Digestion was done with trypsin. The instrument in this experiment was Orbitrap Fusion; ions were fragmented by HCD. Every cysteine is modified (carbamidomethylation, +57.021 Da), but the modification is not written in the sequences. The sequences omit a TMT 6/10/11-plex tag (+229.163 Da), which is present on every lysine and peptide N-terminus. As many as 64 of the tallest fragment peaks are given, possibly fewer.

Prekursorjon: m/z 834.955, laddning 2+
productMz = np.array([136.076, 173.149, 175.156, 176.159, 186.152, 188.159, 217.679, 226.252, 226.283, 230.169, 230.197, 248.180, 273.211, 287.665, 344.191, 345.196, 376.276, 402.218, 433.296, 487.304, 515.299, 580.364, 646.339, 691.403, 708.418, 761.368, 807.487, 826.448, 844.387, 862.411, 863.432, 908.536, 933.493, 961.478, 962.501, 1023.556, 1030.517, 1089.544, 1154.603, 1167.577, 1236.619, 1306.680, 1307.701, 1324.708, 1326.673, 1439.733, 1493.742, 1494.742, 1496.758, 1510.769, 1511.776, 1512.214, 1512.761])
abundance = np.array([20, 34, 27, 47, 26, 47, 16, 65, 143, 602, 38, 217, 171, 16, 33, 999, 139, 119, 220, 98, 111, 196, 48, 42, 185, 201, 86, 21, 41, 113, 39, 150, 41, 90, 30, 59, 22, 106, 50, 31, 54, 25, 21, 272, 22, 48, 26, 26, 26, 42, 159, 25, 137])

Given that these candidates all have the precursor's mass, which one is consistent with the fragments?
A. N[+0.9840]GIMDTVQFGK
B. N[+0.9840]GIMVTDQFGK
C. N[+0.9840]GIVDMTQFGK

A (N[+0.9840]GIMDTVQFGK).

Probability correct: 99%
Peak assignments:
376.28: y_1
433.30: y_2
580.36: y_3
708.42: y_4
807.49: y_5
908.54: y_6
1023.56: y_7
1154.60: y_8
1324.71: y_10
345.20: b_1
402.22: b_2
515.30: b_3
646.34: b_4
761.37: b_5
862.41: b_6
961.48: b_7
1089.54: b_8
1236.62: b_9
691.40: y_4-NH3
1306.68: y_10-H2O
487.30: a_3
933.49: a_7
826.45: precursor-NH3^2+
230.17: cleaved tag